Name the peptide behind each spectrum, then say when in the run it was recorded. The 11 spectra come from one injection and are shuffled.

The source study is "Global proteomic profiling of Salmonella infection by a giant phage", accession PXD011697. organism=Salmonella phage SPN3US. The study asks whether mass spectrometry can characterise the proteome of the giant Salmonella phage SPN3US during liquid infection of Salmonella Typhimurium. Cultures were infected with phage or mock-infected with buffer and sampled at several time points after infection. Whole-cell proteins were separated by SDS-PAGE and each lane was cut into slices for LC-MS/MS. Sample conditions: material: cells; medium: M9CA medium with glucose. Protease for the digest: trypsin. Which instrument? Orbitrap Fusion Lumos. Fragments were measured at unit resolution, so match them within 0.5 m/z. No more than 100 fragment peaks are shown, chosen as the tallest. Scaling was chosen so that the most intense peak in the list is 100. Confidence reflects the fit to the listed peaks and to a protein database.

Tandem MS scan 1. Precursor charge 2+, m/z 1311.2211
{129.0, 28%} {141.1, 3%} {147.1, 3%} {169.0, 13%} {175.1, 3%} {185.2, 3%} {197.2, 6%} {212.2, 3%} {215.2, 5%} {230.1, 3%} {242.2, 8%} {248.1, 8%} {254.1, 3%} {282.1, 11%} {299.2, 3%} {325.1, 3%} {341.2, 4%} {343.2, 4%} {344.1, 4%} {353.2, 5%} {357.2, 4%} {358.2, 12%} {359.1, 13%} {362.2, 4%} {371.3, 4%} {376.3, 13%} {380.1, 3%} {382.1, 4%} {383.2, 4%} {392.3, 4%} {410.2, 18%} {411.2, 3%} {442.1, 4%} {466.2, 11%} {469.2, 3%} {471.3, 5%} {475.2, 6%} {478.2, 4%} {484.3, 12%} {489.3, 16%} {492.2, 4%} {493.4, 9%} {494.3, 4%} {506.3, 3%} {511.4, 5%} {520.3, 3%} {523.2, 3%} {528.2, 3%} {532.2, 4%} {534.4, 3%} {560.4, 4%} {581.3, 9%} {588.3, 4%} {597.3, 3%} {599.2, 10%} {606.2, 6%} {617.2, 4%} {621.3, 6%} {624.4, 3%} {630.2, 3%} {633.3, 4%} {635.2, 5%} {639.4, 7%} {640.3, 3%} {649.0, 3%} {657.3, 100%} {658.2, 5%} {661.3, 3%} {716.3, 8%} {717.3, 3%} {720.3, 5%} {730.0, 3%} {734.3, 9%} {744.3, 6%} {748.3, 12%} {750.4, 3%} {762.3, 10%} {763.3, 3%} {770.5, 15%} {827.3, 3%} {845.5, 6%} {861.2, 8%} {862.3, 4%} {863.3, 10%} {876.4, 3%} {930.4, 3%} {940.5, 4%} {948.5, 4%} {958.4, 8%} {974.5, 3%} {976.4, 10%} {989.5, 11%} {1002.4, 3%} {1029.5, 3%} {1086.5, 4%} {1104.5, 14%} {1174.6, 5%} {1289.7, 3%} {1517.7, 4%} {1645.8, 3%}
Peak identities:
m/z 129.0: y1-18
m/z 147.1: y1
m/z 230.1: y2-18
m/z 248.1: y2
m/z 343.2: a3
m/z 353.2: b3-18
m/z 358.2: y3-18
m/z 359.1: y3-17
m/z 371.3: b3
m/z 376.3: y3
m/z 466.2: b4-18
m/z 471.3: y4-18
m/z 484.3: b4
m/z 489.3: y4
m/z 560.4: y5
m/z 581.3: b5-18
m/z 599.2: b5
m/z 639.4: y6-18
m/z 657.3: y6
m/z 658.2: y6 13C
m/z 734.3: a6
m/z 744.3: b6-18
m/z 762.3: b6
m/z 763.3: b6 13C
m/z 770.5: y7
m/z 845.5: b7-18
m/z 863.3: b7
m/z 930.4: y17^2
m/z 940.5: y9
m/z 948.5: a8
m/z 958.4: b8-18
m/z 976.4: b8
m/z 1086.5: b9-18
m/z 1104.5: b9
m/z 1174.6: y11
m/z 1289.7: y12
m/z 1517.7: y14
m/z 1645.8: y15
Putative IDs:
#1 ELKLDYTLKPMDFSGIIPALQTK	very high
RT (min): 97.1

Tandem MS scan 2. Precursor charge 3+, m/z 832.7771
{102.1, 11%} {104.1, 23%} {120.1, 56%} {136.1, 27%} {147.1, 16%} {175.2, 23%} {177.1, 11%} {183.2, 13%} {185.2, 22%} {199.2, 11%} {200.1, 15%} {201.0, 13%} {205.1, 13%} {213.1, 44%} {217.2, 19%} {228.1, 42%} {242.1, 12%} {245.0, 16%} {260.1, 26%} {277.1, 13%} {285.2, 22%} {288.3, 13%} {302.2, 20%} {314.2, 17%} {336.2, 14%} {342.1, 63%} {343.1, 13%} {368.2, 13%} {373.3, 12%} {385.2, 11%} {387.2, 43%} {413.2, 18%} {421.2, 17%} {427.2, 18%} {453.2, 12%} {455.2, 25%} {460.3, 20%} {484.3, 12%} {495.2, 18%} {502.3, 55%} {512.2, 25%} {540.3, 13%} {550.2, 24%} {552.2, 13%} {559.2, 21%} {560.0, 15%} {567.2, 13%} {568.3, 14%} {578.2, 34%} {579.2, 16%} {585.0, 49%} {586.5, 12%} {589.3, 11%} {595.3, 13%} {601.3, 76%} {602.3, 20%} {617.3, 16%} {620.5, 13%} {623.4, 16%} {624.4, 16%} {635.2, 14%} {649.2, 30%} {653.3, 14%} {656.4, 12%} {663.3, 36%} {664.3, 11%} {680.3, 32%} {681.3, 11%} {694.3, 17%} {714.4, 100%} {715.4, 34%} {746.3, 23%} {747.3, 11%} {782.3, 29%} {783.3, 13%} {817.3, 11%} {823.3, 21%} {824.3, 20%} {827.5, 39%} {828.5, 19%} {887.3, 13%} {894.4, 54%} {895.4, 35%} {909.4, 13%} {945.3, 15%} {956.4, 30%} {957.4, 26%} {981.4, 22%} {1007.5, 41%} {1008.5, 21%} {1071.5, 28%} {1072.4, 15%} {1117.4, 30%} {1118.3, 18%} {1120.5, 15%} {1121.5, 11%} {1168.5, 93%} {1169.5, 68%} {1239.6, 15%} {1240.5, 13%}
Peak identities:
m/z 120.1: imm(F)
m/z 228.1: b2
m/z 288.3: y2
m/z 387.2: y3
m/z 502.3: y4
m/z 512.2: b5
m/z 585.0: y10^2
m/z 601.3: y5
m/z 602.3: y5 13C
m/z 663.3: b7-17
m/z 664.3: b7-17 13C
m/z 680.3: b7
m/z 681.3: b7 13C
m/z 714.4: y6
m/z 715.4: y6 13C
m/z 827.5: y7
m/z 828.5: y7 13C
m/z 909.4: y16^2
m/z 956.4: y8
m/z 981.4: b10
m/z 1071.5: y9
m/z 1072.4: y9 13C
m/z 1168.5: y10
m/z 1169.5: y10 13C
m/z 1239.6: y11
m/z 1240.5: y11 13C
Putative IDs:
#1 LNIGNPAPFGFEAPDEILVDVIR	very high
RT (min): 112.1

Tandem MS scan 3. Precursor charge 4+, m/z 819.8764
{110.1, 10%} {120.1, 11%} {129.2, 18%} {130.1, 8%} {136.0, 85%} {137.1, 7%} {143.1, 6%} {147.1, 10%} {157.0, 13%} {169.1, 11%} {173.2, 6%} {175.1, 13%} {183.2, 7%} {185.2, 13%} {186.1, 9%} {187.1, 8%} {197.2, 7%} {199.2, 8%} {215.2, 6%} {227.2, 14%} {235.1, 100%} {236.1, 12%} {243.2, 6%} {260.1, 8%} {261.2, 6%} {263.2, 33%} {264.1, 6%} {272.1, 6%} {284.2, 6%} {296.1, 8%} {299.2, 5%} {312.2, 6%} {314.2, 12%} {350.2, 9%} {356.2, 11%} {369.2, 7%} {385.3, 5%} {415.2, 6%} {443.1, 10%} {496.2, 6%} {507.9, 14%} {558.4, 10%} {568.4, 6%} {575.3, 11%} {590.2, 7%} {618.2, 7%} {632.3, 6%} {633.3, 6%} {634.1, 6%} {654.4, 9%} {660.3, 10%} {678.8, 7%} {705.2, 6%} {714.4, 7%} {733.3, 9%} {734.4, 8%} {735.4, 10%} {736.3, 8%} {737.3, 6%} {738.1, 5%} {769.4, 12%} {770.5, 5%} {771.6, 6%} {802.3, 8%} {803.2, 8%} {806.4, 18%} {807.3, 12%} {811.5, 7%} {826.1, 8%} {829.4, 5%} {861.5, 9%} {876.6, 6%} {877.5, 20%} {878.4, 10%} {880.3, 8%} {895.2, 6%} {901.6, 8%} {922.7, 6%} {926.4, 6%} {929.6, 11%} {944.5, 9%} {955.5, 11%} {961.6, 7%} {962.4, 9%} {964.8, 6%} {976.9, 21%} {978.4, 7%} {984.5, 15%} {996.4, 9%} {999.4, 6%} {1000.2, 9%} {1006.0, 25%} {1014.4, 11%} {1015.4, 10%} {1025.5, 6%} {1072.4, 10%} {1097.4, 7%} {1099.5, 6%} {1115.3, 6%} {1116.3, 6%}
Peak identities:
m/z 110.1: imm(H)
m/z 120.1: imm(F)
m/z 136.0: imm(Y)
m/z 175.1: y1
m/z 235.1: a2
m/z 263.2: b2
m/z 350.2: b3
m/z 575.3: y5
m/z 660.3: y12^2
m/z 705.2: b6
m/z 735.4: y6
m/z 769.4: y14^2
m/z 806.4: y7
m/z 807.3: y7 13C
m/z 826.1: y15^2
m/z 861.5: y16^2 or b15-18^2
m/z 877.5: y8
m/z 878.4: y8 13C
m/z 961.6: y18^2
m/z 1014.4: y9
m/z 1025.5: y19^2
m/z 1072.4: b19-18^2
Putative IDs:
#1 YVSPEEFDEMKAEALAM[Oxidation]GFTHAAC[Carbamidomethyl]GPFVR	very high
RT (min): 85.9

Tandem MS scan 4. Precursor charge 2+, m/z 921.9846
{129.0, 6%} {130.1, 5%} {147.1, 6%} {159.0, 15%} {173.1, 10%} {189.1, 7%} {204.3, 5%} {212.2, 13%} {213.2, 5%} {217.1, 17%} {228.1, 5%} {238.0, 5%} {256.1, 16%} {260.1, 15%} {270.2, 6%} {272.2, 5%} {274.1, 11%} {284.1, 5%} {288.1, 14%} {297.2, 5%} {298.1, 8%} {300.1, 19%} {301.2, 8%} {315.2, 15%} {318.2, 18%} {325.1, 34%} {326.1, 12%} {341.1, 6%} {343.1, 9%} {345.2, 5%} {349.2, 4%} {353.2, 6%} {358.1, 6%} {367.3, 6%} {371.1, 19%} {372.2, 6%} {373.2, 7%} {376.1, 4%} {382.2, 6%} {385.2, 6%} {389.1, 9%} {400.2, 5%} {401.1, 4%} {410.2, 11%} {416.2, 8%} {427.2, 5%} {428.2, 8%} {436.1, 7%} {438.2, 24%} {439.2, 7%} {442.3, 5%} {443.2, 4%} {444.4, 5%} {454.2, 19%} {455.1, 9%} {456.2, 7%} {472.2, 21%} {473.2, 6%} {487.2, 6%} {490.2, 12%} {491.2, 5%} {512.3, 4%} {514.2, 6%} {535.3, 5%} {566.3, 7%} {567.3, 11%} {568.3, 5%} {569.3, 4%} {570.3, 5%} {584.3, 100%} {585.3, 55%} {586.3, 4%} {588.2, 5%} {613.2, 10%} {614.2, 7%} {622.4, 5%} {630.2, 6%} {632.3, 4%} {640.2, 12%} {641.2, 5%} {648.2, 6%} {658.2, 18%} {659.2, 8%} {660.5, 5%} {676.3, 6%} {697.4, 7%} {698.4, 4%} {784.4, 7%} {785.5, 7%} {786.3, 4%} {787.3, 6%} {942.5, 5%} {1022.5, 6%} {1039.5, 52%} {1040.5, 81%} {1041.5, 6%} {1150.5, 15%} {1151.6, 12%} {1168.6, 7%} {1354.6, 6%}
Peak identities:
m/z 129.0: y1-18
m/z 147.1: y1
m/z 159.0: imm(W)
m/z 189.1: a2
m/z 217.1: b2
m/z 260.1: y2
m/z 300.1: b3-18
m/z 318.2: b3
m/z 371.1: b4-18
m/z 372.2: b4-18 13C
m/z 373.2: y3
m/z 389.1: b4
m/z 428.2: y8^2
m/z 472.2: b5-18
m/z 487.2: y4
m/z 490.2: b5
m/z 491.2: b5 13C
m/z 566.3: y5-18
m/z 567.3: y5-17
m/z 568.3: y5-17 13C
m/z 584.3: y5
m/z 648.2: a6
m/z 658.2: b6-18
m/z 659.2: b6-18 13C
m/z 676.3: b6
m/z 697.4: y6
m/z 784.4: y7
m/z 787.3: b7-17
m/z 942.5: y9
m/z 1022.5: y10-17
m/z 1039.5: y10
Putative IDs:
#1 SETATWQPSASIPNLLK	very high
RT (min): 74.0

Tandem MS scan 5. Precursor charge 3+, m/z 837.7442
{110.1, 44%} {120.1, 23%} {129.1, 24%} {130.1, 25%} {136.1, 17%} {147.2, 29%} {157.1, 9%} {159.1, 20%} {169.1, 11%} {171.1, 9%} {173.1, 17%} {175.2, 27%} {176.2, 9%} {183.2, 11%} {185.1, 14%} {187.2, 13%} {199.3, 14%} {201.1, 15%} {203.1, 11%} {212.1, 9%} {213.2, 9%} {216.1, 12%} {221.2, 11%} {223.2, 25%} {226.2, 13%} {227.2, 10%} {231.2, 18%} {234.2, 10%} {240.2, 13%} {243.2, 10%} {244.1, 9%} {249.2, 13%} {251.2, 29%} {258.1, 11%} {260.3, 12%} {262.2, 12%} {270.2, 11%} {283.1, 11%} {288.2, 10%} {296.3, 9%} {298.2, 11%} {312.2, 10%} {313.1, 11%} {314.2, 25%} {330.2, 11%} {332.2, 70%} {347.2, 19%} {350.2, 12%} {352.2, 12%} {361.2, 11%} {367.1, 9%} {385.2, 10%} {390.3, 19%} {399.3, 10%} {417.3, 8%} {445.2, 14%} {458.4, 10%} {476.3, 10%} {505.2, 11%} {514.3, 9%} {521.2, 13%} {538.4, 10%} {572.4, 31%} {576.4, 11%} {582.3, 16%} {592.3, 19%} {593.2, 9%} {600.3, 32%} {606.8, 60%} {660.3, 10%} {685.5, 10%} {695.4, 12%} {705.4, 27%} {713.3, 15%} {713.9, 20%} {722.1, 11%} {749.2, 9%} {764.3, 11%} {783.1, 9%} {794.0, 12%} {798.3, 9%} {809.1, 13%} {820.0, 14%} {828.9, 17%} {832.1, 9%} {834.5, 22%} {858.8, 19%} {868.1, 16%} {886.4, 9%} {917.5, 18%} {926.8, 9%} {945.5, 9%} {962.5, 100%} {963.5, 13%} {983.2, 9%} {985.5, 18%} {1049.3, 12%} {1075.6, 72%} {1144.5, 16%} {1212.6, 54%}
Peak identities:
m/z 110.1: imm(H)
m/z 129.1: y1-18
m/z 147.2: y1
m/z 216.1: a2
m/z 260.3: y2
m/z 313.1: b3-18
m/z 347.2: y3
m/z 476.3: y4
m/z 783.1: b14^2
m/z 794.0: y15^2
m/z 858.8: y16^2 or b16-18^2
m/z 868.1: b16^2
m/z 917.5: b17^2
m/z 962.5: y18^2
m/z 983.2: b18^2
Putative IDs:
#1 ENSQEAHEAIRPSDVAVMAESLK	very high
RT (min): 74.9

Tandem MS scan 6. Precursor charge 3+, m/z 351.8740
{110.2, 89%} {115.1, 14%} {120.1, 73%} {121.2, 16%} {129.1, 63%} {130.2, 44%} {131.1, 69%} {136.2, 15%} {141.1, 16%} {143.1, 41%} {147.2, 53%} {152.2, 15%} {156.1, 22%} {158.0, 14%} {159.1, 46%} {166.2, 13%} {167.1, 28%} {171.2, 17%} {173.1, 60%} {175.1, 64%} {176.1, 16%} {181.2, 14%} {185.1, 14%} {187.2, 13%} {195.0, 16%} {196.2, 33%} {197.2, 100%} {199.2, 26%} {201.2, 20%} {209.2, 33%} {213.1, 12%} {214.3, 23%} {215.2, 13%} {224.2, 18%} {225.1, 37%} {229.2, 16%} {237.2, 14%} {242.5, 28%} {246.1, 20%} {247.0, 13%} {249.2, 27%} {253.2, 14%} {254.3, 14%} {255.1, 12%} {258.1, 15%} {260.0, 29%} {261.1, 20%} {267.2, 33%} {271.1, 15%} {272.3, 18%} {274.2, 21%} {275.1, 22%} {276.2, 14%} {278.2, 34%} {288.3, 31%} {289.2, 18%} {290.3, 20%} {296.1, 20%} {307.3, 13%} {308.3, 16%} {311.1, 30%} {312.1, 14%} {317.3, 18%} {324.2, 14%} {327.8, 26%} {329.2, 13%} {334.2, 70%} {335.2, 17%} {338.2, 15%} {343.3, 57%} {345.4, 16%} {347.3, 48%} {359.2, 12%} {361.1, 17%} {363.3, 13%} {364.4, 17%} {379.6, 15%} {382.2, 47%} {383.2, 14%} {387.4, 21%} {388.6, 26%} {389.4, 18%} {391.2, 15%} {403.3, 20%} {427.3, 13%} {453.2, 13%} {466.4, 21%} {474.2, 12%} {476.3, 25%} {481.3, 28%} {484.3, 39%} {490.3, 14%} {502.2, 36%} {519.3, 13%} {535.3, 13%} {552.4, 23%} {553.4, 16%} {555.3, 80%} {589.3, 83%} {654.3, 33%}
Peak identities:
m/z 110.2: imm(H)
m/z 129.1: y1-18
m/z 147.2: y1
m/z 224.2: b2-18
m/z 278.2: y5^2
m/z 327.8: y6^2
m/z 329.2: b3
m/z 347.3: y3
m/z 363.3: y7^2
m/z 382.2: b4-18
m/z 466.4: y4-18
m/z 484.3: y4
m/z 555.3: y5
m/z 654.3: y6
Putative IDs:
#1 QLSAVAHSLK	very high
RT (min): 46.0

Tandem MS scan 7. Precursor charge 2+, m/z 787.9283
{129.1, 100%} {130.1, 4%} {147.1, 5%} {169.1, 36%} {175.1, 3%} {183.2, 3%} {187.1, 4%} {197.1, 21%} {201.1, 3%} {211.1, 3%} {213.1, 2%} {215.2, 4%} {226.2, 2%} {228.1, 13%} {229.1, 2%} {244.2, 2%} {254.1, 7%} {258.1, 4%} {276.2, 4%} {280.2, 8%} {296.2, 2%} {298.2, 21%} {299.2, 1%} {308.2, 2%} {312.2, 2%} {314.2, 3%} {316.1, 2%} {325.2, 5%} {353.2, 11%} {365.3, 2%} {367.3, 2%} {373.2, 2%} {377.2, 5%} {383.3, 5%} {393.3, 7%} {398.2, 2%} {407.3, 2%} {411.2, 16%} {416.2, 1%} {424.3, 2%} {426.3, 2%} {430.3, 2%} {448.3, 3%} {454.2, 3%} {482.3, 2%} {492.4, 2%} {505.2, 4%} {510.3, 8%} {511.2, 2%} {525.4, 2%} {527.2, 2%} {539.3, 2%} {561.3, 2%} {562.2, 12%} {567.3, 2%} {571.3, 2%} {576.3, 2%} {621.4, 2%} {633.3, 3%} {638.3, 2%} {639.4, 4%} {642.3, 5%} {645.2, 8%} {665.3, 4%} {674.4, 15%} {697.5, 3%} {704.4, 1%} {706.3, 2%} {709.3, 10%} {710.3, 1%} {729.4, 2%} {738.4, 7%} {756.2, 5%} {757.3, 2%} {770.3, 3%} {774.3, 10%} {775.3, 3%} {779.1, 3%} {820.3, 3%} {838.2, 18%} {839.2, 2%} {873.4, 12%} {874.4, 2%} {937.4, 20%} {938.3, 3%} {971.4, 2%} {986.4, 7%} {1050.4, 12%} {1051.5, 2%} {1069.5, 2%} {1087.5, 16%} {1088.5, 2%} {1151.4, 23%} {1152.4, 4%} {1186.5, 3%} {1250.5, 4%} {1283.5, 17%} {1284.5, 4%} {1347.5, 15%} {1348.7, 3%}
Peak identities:
m/z 129.1: y1-18
m/z 147.1: y1
m/z 211.1: b2-17
m/z 228.1: b2
m/z 258.1: y2-18
m/z 276.2: y2
m/z 325.2: b3
m/z 377.2: y3
m/z 448.3: y4
m/z 505.2: y5
m/z 562.2: y6
m/z 621.4: b6-17
m/z 638.3: b6
m/z 674.4: y13^2
m/z 709.3: y7
m/z 710.3: y7 13C
m/z 738.4: y14^2
m/z 820.3: y8-18
m/z 838.2: y8
m/z 839.2: y8 13C
m/z 937.4: y9
m/z 938.3: y9 13C
m/z 1050.4: y10
m/z 1051.5: y10 13C
m/z 1151.4: y11
m/z 1152.4: y11 13C
m/z 1250.5: y12
m/z 1347.5: y13
m/z 1348.7: y13 13C
Putative IDs:
#1 VKPVTLVEM[Oxidation]GGATEK	very high
RT (min): 44.1

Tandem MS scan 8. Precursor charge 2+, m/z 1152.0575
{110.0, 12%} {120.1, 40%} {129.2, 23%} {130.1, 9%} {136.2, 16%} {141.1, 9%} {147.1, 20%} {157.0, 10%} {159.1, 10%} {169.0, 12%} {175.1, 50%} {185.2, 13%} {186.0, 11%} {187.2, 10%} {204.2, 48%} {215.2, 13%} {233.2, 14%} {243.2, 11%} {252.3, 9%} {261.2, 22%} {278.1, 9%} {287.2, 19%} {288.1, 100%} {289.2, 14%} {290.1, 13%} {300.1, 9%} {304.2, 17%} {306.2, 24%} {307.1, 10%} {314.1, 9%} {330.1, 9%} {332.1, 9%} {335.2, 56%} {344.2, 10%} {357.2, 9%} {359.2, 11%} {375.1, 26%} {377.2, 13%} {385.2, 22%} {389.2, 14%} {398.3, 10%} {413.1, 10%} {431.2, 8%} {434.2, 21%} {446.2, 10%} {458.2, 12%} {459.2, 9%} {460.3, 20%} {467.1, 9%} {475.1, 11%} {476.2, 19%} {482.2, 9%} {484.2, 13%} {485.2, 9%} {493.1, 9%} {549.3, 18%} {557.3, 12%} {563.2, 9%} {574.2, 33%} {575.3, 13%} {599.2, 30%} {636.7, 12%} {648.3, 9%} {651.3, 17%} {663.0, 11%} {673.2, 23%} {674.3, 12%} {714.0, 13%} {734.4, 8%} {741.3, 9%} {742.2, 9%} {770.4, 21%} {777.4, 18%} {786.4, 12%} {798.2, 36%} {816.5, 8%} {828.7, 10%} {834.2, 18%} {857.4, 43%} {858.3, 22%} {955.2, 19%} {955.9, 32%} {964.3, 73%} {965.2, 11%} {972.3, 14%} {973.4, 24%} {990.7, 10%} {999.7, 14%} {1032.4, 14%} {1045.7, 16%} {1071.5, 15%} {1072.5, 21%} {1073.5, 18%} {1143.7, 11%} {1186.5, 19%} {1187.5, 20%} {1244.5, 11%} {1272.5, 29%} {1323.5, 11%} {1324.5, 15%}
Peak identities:
m/z 110.0: imm(H)
m/z 120.1: imm(F)
m/z 136.2: imm(Y)
m/z 141.1: b2-18
m/z 157.0: y1-18
m/z 159.1: b2
m/z 175.1: y1
m/z 278.1: a3
m/z 288.1: b3-18
m/z 306.2: b3
m/z 359.2: b4-18
m/z 377.2: b4
m/z 389.2: y3
m/z 446.2: a5
m/z 460.3: y4
m/z 574.2: y5
m/z 575.3: y5 13C
m/z 673.2: y6
m/z 674.3: y6 13C
m/z 786.4: y7
m/z 834.2: b8-18 or y15^2
m/z 857.4: y8
m/z 858.3: y8 13C
m/z 964.3: y17^2
m/z 972.3: y9
m/z 1071.5: y10
m/z 1186.5: y11
m/z 1323.5: y12
Putative IDs:
#1 ASFAPYNTQHDVDALVNAVDR	very high
RT (min): 77.2

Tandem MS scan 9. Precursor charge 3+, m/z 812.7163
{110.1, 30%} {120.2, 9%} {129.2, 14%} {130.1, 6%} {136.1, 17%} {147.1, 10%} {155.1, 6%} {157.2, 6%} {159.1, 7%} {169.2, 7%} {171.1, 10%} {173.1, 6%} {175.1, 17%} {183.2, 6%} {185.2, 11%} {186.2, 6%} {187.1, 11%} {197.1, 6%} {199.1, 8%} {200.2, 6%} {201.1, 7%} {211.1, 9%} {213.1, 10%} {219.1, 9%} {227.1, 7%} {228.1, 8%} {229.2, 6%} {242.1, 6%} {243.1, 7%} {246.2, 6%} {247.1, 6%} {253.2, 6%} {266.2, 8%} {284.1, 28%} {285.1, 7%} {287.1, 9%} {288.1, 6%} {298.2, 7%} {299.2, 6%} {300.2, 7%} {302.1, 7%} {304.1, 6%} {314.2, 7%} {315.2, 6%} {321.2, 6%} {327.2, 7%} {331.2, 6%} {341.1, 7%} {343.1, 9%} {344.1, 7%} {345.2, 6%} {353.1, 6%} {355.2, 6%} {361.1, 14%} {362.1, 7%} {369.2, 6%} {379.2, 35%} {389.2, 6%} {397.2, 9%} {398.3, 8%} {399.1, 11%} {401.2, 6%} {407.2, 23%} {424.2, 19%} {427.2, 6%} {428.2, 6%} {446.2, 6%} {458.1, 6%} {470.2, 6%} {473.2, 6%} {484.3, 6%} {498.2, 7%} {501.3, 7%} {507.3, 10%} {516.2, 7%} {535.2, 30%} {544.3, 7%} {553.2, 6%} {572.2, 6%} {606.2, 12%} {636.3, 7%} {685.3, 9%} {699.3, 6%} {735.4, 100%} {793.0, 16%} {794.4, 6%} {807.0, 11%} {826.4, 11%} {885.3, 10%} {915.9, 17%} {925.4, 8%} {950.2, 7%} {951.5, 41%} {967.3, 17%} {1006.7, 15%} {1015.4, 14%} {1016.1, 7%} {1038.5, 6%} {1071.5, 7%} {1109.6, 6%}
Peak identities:
m/z 110.1: imm(H)
m/z 136.1: imm(Y)
m/z 169.2: b2
m/z 175.1: y1
m/z 343.1: y5^2
m/z 379.2: a4
m/z 407.2: b4
m/z 501.3: y3
m/z 535.2: b5
m/z 572.2: y4
m/z 606.2: b6
m/z 685.3: y5
m/z 735.4: y12^2
m/z 793.0: y13^2
m/z 807.0: precursor-18^3
m/z 885.3: y7
m/z 915.9: y15^2
m/z 951.5: y16^2
m/z 967.3: b9
m/z 1006.7: y17-18^2
m/z 1015.4: y17^2
m/z 1071.5: y9
Putative IDs:
#1 [Gln->pyro-Glu]-QGTHQAMDDIRESVAELAYYR	very high
RT (min): 88.3

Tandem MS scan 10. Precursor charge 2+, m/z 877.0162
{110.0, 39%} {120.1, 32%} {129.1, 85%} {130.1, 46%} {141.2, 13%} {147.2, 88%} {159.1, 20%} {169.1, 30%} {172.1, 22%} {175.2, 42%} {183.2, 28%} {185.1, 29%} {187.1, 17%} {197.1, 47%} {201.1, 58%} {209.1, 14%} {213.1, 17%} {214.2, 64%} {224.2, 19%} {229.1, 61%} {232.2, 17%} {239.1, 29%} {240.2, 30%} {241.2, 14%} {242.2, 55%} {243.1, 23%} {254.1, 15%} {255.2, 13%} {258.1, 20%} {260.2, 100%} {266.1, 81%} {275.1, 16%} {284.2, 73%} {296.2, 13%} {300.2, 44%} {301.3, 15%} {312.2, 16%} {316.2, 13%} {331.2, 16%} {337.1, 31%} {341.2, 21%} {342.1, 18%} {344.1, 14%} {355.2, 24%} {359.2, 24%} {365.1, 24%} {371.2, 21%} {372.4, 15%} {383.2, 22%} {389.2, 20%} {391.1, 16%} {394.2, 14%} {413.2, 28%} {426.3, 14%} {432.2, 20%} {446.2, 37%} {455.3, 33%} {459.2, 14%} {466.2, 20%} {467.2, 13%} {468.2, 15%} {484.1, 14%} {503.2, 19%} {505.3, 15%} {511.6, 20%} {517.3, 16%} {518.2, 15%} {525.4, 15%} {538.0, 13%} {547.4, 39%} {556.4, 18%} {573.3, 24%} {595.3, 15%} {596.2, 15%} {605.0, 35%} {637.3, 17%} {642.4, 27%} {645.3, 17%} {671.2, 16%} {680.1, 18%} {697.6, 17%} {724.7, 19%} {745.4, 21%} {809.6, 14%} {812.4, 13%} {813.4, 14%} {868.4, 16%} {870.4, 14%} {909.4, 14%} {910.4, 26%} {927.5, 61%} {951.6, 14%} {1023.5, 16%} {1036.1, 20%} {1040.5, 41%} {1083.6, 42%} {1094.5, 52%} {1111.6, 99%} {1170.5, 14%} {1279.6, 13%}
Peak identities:
m/z 129.1: y1-18
m/z 147.2: y1
m/z 214.2: a2
m/z 224.2: b2-18
m/z 242.2: b2
m/z 260.2: y2
m/z 341.2: b3
m/z 359.2: y3
m/z 446.2: y4
m/z 605.0: b11^2
m/z 642.4: y6
m/z 812.4: b7
m/z 909.4: b8-18
m/z 910.4: b8-17
m/z 927.5: b8
m/z 1023.5: b9-17
m/z 1040.5: b9
m/z 1111.6: b10
Putative IDs:
#1 QLVSDRIDIAPVSVIK	very high
RT (min): 67.4

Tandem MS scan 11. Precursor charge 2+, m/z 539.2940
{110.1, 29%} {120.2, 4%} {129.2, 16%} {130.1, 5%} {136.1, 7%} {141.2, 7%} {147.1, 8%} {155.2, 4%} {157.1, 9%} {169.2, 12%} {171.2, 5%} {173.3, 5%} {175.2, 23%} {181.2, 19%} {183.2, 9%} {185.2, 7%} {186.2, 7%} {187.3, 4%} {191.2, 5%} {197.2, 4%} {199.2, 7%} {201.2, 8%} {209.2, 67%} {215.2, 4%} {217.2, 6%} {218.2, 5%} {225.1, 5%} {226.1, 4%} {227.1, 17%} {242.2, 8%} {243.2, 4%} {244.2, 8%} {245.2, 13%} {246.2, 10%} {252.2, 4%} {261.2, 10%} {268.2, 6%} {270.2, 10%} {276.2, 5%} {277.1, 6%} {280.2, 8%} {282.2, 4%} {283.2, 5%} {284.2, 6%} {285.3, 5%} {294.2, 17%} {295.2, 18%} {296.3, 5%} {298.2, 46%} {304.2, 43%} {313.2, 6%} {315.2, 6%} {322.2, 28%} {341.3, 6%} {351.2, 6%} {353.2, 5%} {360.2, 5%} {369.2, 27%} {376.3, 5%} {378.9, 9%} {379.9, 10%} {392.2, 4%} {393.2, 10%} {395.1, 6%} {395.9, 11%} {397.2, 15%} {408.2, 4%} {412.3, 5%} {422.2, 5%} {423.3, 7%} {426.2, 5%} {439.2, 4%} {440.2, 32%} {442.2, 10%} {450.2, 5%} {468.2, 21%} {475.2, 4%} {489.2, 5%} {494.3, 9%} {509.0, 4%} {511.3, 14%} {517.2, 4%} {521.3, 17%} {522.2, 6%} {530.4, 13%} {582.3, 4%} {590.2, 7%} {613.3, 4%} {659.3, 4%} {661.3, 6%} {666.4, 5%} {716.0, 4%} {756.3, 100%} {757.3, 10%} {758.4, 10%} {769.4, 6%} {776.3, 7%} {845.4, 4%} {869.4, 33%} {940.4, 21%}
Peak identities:
m/z 157.1: y1-18
m/z 175.2: y1
m/z 181.2: a2
m/z 191.2: b2-18
m/z 209.2: b2
m/z 294.2: a3
m/z 304.2: b3-18
m/z 322.2: b3
m/z 378.9: y7^2
m/z 530.4: precursor-18^2
m/z 659.3: y6
m/z 756.3: y7
m/z 757.3: y7 13C
m/z 869.4: y8
m/z 940.4: y9
Putative IDs:
#1 HAIPANIADR	very high
RT (min): 38.0